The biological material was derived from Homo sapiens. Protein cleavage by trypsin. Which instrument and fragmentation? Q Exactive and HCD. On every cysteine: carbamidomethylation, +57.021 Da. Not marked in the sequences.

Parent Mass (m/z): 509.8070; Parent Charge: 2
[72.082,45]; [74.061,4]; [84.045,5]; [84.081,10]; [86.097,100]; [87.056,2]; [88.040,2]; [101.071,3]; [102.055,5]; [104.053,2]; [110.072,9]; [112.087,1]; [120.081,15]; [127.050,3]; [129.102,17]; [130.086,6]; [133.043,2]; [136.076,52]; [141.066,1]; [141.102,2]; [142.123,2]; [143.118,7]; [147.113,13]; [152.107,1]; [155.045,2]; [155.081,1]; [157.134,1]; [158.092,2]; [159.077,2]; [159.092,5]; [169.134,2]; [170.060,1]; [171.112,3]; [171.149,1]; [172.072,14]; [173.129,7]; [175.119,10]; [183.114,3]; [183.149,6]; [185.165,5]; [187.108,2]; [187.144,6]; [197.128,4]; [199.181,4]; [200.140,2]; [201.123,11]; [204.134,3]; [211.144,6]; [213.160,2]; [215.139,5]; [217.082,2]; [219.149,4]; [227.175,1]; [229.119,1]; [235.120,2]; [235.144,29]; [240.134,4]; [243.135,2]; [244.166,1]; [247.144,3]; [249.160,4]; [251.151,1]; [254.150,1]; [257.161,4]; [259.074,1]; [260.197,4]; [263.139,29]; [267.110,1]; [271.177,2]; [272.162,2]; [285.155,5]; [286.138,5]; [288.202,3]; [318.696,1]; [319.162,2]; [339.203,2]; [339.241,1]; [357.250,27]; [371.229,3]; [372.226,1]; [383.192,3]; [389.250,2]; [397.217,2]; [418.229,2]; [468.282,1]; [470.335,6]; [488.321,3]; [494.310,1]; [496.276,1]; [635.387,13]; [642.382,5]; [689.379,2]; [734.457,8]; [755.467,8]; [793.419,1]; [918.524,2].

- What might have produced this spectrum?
  GNIVFVTLR [99%]

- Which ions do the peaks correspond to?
  72.082: immonium V | 74.061: immonium T | 86.097: immonium L/I | 87.056: immonium N | 112.087: immonium R-NH3 | 120.081: immonium F | 155.045: b2-NH3 | 158.092: y1-NH3 | 172.072: b2 | 175.119: y1 | 257.161: a3 | 271.177: y2-NH3 | 285.155: b3 | 288.202: y2 | 372.226: y3-NH3 | 389.250: y3 | 488.321: y4 | 635.387: y5 | 734.457: y6

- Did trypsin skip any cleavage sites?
  Missed cleavages: none.

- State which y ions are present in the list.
  y1, y2, y3, y4, y5 and y6.

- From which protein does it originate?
  WD repeat-containing protein 3 (WDR3, Q9UNX4), residues 24 to 32.

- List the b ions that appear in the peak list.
  b2 and b3.